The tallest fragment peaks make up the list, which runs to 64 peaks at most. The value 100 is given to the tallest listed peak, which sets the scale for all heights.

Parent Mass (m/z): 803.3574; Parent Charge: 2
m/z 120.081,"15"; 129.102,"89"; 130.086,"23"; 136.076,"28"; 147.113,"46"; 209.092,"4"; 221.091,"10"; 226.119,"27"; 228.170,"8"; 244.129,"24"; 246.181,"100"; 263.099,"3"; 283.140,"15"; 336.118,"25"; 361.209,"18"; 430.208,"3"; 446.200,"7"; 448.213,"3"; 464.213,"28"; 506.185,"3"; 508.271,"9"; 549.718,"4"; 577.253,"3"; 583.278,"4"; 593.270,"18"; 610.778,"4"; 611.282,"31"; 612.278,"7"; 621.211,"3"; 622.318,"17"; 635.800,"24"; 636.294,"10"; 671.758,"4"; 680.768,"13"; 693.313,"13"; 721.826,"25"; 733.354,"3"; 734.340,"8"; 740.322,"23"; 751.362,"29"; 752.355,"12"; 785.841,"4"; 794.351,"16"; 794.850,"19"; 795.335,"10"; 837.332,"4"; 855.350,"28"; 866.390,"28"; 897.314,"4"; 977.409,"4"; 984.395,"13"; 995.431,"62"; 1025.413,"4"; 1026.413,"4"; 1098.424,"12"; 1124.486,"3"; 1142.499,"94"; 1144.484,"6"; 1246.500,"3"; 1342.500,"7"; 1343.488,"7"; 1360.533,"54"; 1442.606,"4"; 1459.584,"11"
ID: YGDKFEDENFDVK
ID confidence: 99%
PTMs: none
Theoretical neutral mass: 1604.6995 Da
Matched intensity: 84%
Taxon: Homo sapiens
Neutral mass: 1604.700 Da
Matched peaks:
ion	m/z
immonium F	120.081
y1-H2O	129.102
y1-NH3	130.086
immonium Y	136.076
y1	147.113
b2	221.091
y2-H2O	228.170
internal DK	244.129
y2	246.181
b3	336.118
y3	361.209
b4-H2O	446.200
b4	464.213
internal DENF	506.185
y4	508.271
b9++	549.718
b5-H2O	593.270
b5	611.282
y5	622.318
y10++	635.800
b11-H2O++	671.758
b11++	680.768
y11++	693.313
y12++	721.826
y6-H2O	733.354
y6-NH3	734.340
b6	740.322
y6	751.362
parent-H2O++	794.351
parent-NH3++	794.850
b7-H2O	837.332
b7	855.350
y7	866.390
b8	984.395
y8	995.431
y9-H2O	1124.486
y9	1142.499
b11	1360.533

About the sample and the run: Sample from Homo sapiens. Fragmentation used: HCD.